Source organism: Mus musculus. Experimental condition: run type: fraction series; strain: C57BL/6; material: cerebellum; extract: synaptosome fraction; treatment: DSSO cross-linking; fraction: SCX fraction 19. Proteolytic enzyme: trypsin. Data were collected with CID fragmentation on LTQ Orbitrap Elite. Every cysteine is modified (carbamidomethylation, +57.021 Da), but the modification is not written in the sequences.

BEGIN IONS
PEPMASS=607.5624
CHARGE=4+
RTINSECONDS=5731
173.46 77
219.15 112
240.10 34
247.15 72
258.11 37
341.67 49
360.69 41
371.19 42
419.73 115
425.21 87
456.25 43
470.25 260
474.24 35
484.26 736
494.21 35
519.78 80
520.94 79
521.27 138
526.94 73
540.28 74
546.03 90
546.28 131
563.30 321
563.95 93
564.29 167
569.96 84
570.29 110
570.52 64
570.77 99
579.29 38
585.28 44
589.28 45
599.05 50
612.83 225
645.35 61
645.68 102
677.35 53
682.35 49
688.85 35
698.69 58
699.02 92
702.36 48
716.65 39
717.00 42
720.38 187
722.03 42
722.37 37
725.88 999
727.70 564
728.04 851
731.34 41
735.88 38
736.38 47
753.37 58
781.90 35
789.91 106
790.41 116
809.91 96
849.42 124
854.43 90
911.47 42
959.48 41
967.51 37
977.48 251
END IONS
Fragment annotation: 419.73 (y9++), 470.25 (y10++), 519.78 (y11++), 563.30 (y12++), 612.83 (y13++), 677.35 (y14++), 725.88 (y15++), 484.26 (y15+++), 789.91 (y16++), 526.94 (y16+++), 854.43 (y17++), 569.96 (y17+++), 967.51 (y19++), 645.35 (y19+++), 698.69 (y20+++), 727.70 (y21+++), 546.03 (y21++++), 247.15 (b2), 494.21 (b4), 720.38 (b6), 849.42 (b7), 977.48 (b8), 589.28 (b5-H2O), 702.36 (b6-H2O), 959.48 (b8-H2O), 219.15 (a2), 240.10 (int. EQ-H2O), 258.11 (int. EQ), 371.19 (int. LEQ), 546.28 (y21++++ M+1), 570.29 (y17+++ M+1), 645.68 (y19+++ M+1), 699.02 (y20+++ M+1), 728.04 (y21+++ M+1), 790.41 (y16++ M+1)
Candidate: FVSCLLEQPEVSVTGAGRGHAGR
Posterior probability: 99%
Molecular formula: C103H167N33O33S
Calculated mass: 2426.2125 Da
Mass error: +3.3 ppm
Protein match: Rab3 GTPase-activating protein catalytic subunit (Rab3gap1, Q80UJ7)
Residues: 870-892
Residues whose order the peaks leave open: F1-V2, G15-R23